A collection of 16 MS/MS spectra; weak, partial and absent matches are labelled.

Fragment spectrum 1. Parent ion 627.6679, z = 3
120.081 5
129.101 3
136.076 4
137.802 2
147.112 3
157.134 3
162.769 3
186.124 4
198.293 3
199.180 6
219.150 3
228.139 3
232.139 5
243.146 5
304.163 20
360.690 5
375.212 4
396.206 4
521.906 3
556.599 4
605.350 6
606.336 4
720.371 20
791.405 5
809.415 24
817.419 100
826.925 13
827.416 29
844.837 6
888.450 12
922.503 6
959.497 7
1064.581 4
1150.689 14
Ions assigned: 232.139 is y2, 720.371 is y6, 360.690 is y6 2+, 817.419 is y7, 888.450 is y8, 959.497 is y9, 809.415 is b7, 922.503 is b8, 1064.581 is b10, 791.405 is b7-H2O, 396.206 is b7-H2O 2+, 136.076 is Y immonium
Leading candidate: LHELTSQLAAPPLYN(+0.98)GR
Confidence: 0.85
Elemental formula: C84H133N23O26; Monoisotopic mass: 1879.9792 Da; Intensity explained: 57%

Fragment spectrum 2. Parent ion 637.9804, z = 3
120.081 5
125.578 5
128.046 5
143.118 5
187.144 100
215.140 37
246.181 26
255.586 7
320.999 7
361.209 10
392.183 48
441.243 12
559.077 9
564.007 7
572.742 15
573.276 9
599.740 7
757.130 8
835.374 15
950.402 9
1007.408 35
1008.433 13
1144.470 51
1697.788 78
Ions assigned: 835.374 is y9, 950.402 is y10, 1007.408 is y11, 1144.470 is y12, 572.742 is y12 2+, 1697.788 is y18, 215.140 is b2, 187.144 is a2
Leading candidate: TLAGAQLIHGN(+0.98)GSSSNGGNR
Confidence: 0.85
Elemental formula: C76H126N28O30; Monoisotopic mass: 1910.9195 Da; Intensity explained: 65%; Taxon: Trichoplusia ni

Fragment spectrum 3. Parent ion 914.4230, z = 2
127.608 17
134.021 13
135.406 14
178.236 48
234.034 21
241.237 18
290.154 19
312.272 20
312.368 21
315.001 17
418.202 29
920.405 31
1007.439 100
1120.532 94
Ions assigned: 418.202 is y3, 920.405 is y9, 1007.439 is y10, 1120.532 is y11
Leading candidate: FTGTDSVLSGTGTAN(+0.98)NER
Confidence: 0.55

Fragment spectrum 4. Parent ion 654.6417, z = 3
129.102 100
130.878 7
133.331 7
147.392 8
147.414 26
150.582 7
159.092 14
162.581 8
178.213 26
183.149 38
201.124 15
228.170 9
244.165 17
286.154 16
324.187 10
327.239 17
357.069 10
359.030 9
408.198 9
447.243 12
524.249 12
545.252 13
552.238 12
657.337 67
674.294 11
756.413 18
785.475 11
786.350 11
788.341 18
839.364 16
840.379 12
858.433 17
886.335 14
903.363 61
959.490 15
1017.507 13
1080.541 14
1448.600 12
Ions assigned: 408.198 is y3, 545.252 is y4, 674.294 is y5, 788.341 is y6, 903.363 is y7, 552.238 is y9 2+, 1448.600 is y12, 228.170 is b2, 327.239 is b3, 858.433 is b7, 959.490 is b8, 129.102 is y1-H2O, 839.364 is y7-CH4SO, 886.335 is y7-NH3, 159.092 is W immonium
Leading candidate: KVVWTEDTVDNEHM(+15.99)NK picked at isotope +1
Confidence: 0.98
Elemental formula: C83H129N23O30S; Monoisotopic mass: 1959.8996 Da; Intensity explained: 48%

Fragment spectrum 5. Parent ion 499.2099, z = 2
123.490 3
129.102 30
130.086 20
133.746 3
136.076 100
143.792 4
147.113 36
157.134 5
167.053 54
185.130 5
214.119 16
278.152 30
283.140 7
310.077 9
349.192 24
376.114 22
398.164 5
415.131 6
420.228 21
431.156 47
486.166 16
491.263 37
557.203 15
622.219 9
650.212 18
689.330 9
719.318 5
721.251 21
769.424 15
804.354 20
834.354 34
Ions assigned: 147.113 is y1, 278.152 is y2, 349.192 is y3, 420.228 is y4, 491.263 is y5, 719.318 is y7, 834.354 is y8, 376.114 is b3, 129.102 is y1-H2O, 130.086 is y1-NH3, 214.119 is AAA internal, 415.131 is DD(-18.01)MA internal, 136.076 is Y immonium
Leading candidate: YDD(-18.01)MAAAMK
Confidence: 0.75
Competing matches: YD(-18.01)DMAAAMK [0.15]

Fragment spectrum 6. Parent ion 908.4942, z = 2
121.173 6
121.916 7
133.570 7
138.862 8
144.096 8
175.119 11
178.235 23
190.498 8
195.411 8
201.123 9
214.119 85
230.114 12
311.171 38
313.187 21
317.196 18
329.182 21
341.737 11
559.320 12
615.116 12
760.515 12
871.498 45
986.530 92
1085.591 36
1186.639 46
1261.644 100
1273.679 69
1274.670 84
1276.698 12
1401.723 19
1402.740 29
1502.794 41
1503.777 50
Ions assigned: 175.119 is y1, 317.196 is y3, 559.320 is y5, 871.498 is y8, 986.530 is y9, 1085.591 is y10, 1186.639 is y11, 1273.679 is y12, 1401.723 is y13, 1502.794 is y14, 214.119 is b2, 313.187 is b3, 201.123 is VT internal, 230.114 is TQ internal, 311.171 is VTQ-H2O internal, 329.182 is VTQ internal
Leading candidate: VNVTQSTVDQAIELAAR picked at isotope +1
Confidence: 0.90
Elemental formula: C76H131N23O28; Monoisotopic mass: 1813.9534 Da; Intensity explained: 60%

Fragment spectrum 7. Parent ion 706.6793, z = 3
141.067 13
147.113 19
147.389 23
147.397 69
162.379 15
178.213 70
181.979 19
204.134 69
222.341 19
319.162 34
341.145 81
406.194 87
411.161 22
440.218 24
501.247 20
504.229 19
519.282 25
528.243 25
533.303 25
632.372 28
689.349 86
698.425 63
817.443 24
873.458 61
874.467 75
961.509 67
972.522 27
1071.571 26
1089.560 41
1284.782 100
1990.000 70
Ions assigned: 533.303 is y5, 632.372 is y6, 817.443 is y8, 874.467 is y9, 961.509 is y10, 1089.560 is y12, 528.243 is b6, 1071.571 is y12-H2O, 411.161 is b5-H2O
Leading candidate: EGGNAVPSSSAAGASGNAVTGVTR picked at isotope +1
Confidence: 0.90
Elemental formula: C84H141N29O35; Monoisotopic mass: 2116.0145 Da; Intensity explained: 25%; Taxon: Trichoplusia ni

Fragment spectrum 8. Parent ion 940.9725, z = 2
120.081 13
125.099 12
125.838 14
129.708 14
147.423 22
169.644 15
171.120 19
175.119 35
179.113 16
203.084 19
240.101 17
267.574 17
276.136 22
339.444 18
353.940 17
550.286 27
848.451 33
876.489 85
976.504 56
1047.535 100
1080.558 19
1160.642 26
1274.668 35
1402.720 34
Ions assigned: 175.119 is y1, 550.286 is y4, 848.451 is y7, 976.504 is y8, 1047.535 is y9, 1160.642 is y10, 1274.668 is y11, 1402.720 is y12, 203.084 is b2, 276.136 is FQ internal, 120.081 is F immonium
Leading candidate: AMFQQNLAQGQIHTHR picked at isotope +1
Confidence: 0.99
Elemental formula: C80H126N28O23S; Monoisotopic mass: 1878.9271 Da; Intensity explained: 58%; Taxon: Trichoplusia ni

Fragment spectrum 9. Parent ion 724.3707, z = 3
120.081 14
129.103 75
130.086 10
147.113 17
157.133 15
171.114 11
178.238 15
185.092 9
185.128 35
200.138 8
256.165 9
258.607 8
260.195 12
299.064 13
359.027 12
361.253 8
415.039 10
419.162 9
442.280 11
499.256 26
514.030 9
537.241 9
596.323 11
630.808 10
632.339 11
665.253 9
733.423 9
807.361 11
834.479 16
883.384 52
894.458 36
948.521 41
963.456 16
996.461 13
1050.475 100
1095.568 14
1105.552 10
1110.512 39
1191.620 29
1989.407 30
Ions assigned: 147.113 is y1, 361.253 is y3, 733.423 is y6, 834.479 is y7, 948.521 is y8, 894.458 is y16 2+, 200.138 is b2, 499.256 is b5, 883.384 is b9, 996.461 is b10, 1110.512 is b11, 129.103 is y1-H2O, 130.086 is y1-NH3
Leading candidate: KASPDPN(+0.98)GDLNLNTSVWLTK
Confidence: 0.90
Elemental formula: C95H151N25O33; Monoisotopic mass: 2170.0906 Da; Intensity explained: 43%; Taxon: Trichoplusia ni

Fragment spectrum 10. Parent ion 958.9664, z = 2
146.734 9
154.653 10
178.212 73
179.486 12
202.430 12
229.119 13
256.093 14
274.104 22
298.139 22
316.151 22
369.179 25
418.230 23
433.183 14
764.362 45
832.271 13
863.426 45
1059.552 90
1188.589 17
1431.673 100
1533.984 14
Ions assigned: 418.230 is y4, 764.362 is y7, 863.426 is y8, 1059.552 is y10, 1188.589 is y11, 1431.673 is y14, 229.119 is b2, 316.151 is b3, 298.139 is b3-H2O, 369.179 is b4-H2O, 256.093 is DSA-H2O internal, 274.104 is DSA internal
Leading candidate: IDSAVGADEPVVC(+57.02)SVN(+0.98)GVK
Confidence: 0.80

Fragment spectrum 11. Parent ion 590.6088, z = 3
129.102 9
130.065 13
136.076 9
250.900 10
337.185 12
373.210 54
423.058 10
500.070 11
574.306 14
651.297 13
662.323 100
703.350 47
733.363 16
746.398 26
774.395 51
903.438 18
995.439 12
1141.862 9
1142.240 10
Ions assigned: 373.210 is y3, 651.297 is y5, 995.439 is y8, 703.350 is b6, 774.395 is b7, 903.438 is b8, 129.102 is y1-H2O, 746.398 is a7, 136.076 is Y immonium
Leading candidate: STRTWAAETNYDPEK picked at isotope +1
Confidence: 0.90
Elemental formula: C76H113N21O28; Monoisotopic mass: 1767.8064 Da; Intensity explained: 54%; Taxon: Trichoplusia ni

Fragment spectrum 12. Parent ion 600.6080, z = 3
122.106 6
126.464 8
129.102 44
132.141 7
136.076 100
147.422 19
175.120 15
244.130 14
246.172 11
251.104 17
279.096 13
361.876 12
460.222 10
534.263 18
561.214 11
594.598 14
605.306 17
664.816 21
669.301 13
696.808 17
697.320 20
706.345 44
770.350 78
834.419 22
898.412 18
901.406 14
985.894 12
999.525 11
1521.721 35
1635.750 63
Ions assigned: 175.120 is y1, 669.301 is y5, 770.350 is y6, 898.412 is y7, 696.808 is y11 2+, 1635.750 is y13, 279.096 is b2, 901.406 is b7, 534.263 is y4-CH4SO, 605.306 is y5-CH4SO, 664.816 is y11-CH4SO 2+, 251.104 is a2, 594.598 is p-NH3 3+, 244.130 is DK internal, 136.076 is Y immonium
Leading candidate: YDKLDEHQTAEM(+15.99)FR picked at isotope +1
Confidence: 0.99
Elemental formula: C77H115N21O27S; Monoisotopic mass: 1797.7992 Da; Intensity explained: 61%

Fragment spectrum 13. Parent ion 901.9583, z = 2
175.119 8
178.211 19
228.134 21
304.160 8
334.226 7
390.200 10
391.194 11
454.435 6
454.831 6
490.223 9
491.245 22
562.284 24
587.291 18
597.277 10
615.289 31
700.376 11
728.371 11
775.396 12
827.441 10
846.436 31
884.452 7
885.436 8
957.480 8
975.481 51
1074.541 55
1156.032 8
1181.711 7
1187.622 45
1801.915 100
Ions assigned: 390.200 is y4, 491.245 is y5, 562.284 is y6, 775.396 is y9, 846.436 is y10, 975.481 is y11, 1074.541 is y12, 1187.622 is y13, 228.134 is b2, 391.194 is b3, 615.289 is b5, 728.371 is b6, 827.441 is b7, 597.277 is b5-H2O, 587.291 is a5, 700.376 is a6, 1801.915 is p
Leading candidate: INYSHLVEAGGVATGGEK picked at isotope +1
Confidence: 0.99
Elemental formula: C78H124N22O27; Monoisotopic mass: 1800.9006 Da; Intensity explained: 82%; Taxon: Trichoplusia ni

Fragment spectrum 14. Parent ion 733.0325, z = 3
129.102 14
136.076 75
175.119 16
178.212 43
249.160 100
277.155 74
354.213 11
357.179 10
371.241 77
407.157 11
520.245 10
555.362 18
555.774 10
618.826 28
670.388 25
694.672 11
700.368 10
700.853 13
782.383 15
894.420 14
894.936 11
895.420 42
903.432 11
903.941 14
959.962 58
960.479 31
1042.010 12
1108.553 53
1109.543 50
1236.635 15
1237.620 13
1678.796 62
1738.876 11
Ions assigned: 175.119 is y1, 371.241 is y3, 555.362 is y5, 670.388 is y6, 1108.553 is y10, 1236.635 is y11, 618.826 is y11 2+, 903.432 is y15 2+, 959.962 is y16 2+, 694.672 is y17 3+, 277.155 is b2, 354.213 is y3-NH3, 894.420 is y15-H2O 2+, 249.160 is a2, 357.179 is LQD internal, 407.157 is QDY internal, 520.245 is YLQD internal, 136.076 is Y immonium, 903.941 is y15 2+ isotope
Leading candidate: IYLQDYYKGDEHDAIPVR picked at isotope +2
Confidence: 0.90
Elemental formula: C100H147N25O31; Monoisotopic mass: 2194.0695 Da; Intensity explained: 65%

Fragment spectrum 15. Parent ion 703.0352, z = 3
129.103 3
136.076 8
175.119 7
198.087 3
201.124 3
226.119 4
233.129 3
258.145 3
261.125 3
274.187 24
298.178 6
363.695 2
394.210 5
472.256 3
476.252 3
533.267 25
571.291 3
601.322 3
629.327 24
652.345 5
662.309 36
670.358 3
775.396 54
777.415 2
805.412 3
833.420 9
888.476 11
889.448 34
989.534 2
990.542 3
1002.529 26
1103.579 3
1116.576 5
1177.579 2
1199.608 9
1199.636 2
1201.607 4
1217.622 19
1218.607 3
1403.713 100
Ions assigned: 175.119 is y1, 274.187 is y2, 476.252 is y4, 533.267 is y5, 662.309 is y6, 775.396 is y7, 888.476 is y8, 989.534 is y9, 1103.579 is y10, 629.327 is b6, 363.695 is b7 2+, 889.448 is b8, 1002.529 is b9, 1116.576 is b10, 1217.622 is b11, 1199.636 is y11-NH3, 1199.608 is b11-H2O, 233.129 is PY-CO internal, 261.125 is PY internal, 136.076 is Y immonium, 990.542 is y9 isotope
Leading candidate: KGTENVPYLNTLLEGSDVR picked at isotope +2
Confidence: 0.99
Elemental formula: C91H149N25O32; Monoisotopic mass: 2104.0800 Da; Intensity explained: 64%; Taxon: Trichoplusia ni

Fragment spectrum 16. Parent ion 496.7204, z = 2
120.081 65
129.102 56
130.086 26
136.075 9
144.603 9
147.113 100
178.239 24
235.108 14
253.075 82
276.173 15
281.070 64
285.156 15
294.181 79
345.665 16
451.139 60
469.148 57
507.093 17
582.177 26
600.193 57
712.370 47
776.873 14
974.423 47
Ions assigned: 147.113 is y1, 294.181 is y2, 712.370 is y6, 281.070 is b2, 469.148 is b4, 600.193 is b5, 129.102 is y1-H2O, 130.086 is y1-NH3, 276.173 is y2-H2O, 451.139 is b4-H2O, 582.177 is b5-H2O, 253.075 is a2, 120.081 is F immonium
Leading candidate: C(+39.99)HSTMVFK
Confidence: 0.75

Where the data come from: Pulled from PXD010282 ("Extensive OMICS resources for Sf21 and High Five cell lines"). Species in the dataset: Spodoptera frugiperda and Trichoplusia ni. Digestion was done with trypsin. Fragments with a clear isotope pattern were recalculated as singly charged ions.